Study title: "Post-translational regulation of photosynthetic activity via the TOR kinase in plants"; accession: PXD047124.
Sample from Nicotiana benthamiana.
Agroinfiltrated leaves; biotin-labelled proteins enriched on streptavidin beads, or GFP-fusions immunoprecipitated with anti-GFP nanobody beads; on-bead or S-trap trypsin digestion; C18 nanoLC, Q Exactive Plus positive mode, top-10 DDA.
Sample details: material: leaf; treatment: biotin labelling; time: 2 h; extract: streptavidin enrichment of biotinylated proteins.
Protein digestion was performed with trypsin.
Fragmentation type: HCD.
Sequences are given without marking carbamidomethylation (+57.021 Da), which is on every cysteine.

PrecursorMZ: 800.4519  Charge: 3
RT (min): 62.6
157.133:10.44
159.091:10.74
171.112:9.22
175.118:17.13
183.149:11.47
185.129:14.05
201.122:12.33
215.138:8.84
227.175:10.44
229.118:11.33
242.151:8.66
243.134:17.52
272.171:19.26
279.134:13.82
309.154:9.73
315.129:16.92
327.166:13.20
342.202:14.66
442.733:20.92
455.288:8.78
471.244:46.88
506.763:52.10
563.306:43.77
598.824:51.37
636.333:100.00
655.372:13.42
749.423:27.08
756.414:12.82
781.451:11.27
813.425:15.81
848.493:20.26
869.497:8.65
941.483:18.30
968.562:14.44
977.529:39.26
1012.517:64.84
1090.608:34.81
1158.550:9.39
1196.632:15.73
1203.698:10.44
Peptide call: FPAQAAGAVAGALAILEVIPTQYK
ID confidence: 85%
Chemical formula: C112H179N27O31
Share of listed intensity explained: 46%
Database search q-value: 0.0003
Neutral mass: 2398.334 Da
Order not fixed by the main ion series: F1-V9, A10-G11, L13-A14, P20-K24
Peak labels:
ion	m/z
AVA internal	242.15
PTQ-H2O internal	309.15
PTQ internal	327.17
LEV internal	342.20
ILEV internal	455.29
y5	636.33
y6	749.42
b9	813.43
y7	848.49
b11	941.48
y8	977.53
b12	1012.52
y9	1090.61
b14	1196.63
y10	1203.70